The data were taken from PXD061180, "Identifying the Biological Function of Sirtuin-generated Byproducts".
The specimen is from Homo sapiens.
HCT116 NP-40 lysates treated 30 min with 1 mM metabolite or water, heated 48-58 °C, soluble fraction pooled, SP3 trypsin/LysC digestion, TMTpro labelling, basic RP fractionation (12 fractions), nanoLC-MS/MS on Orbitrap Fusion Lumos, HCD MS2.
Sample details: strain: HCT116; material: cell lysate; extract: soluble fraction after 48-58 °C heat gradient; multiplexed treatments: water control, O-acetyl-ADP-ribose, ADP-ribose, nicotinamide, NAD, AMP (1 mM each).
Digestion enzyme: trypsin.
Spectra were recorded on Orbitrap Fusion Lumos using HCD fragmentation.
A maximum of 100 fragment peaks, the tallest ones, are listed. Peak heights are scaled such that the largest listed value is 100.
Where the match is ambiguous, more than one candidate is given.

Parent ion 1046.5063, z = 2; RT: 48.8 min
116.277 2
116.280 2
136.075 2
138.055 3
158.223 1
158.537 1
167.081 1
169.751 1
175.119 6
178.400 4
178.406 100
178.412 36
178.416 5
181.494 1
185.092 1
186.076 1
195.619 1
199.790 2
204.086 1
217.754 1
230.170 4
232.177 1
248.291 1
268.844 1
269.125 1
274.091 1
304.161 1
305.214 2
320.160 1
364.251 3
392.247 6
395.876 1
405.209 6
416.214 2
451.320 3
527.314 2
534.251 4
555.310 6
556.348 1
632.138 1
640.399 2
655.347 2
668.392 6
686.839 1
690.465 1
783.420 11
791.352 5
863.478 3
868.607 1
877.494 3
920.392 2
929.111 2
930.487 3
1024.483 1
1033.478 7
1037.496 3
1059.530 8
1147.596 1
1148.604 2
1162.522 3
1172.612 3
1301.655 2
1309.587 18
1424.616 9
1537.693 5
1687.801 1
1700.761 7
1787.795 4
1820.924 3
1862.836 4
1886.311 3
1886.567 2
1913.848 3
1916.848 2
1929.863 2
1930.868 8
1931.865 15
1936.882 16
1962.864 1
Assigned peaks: 136.075 (Imm-Y), 175.119 (y1), 304.161 (y2), 305.214 (cleaved tag), 364.251 (a1), 392.247 (b1), 405.209 (y3), 527.314 (a2), 534.251 (y4), 555.310 (b2), 640.399 (a3), 668.392 (b3), 783.420 (b4), 791.352 (y6), 920.392 (y7), 930.487 (b5), 1033.478 (y8), 1037.496 (precursor-H2O(2+)), 1059.530 (b6), 1162.522 (y9), 1172.612 (b7), 1301.655 (b8), 1309.587 (y10), 1424.616 (y11), 1537.693 (y12), 1687.801 (b11), 1700.761 (y13)
Peptide: (+304.21)-SYIDFEIEQEETER
Confidence: very high
Not ruled out: n/a
Modifications: a TMTpro tag on the N-terminus | Error: +0.6 ppm | Backbone bonds with an ion: 12 of 13 | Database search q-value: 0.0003 | Source protein: Crooked neck-like protein 1 (CRNKL1, Q9BZJ0) | Position in protein: 681-694 | Organism: Homo sapiens | Measured neutral mass: 2090.998 Da